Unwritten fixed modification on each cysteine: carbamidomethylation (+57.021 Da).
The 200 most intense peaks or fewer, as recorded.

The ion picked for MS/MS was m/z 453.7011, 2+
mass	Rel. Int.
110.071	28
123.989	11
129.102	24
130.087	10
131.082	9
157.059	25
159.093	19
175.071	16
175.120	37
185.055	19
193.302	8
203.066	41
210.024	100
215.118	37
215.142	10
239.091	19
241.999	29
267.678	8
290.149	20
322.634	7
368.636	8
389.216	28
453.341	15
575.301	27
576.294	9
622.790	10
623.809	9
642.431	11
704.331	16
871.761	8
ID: SDEWVDR - near certain, 99%
Molecular formula: C38H55N11O15 | Calculated monoisotopic mass: 905.3879 Da | Matched intensity: 36% | Cleavages seen: 5 of 6 | Protein match: Trehalose 2-sulfotransferase (stf0, O53699) | Protein positions: 249-255 | Taxon: Mycobacterium tuberculosis
Annotated peaks: 175.120 = y_1+ | 290.149 = y_2+ | 389.216 = y_3+ | 575.301 = y_4+ | 704.331 = y_5+ | 203.066 = b_2+ | 185.055 = b_2-H2O+ | 175.071 = a_2+ | 159.093 = imm. W

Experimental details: This one is from Mycobacterium tuberculosis. Sample details: material: cells; medium: Middlebrook 7H9 with OADC; extract: whole-cell lysate, in-gel trypsin digest. The proteins underwent trypsin digestion. The instrument was Q Exactive.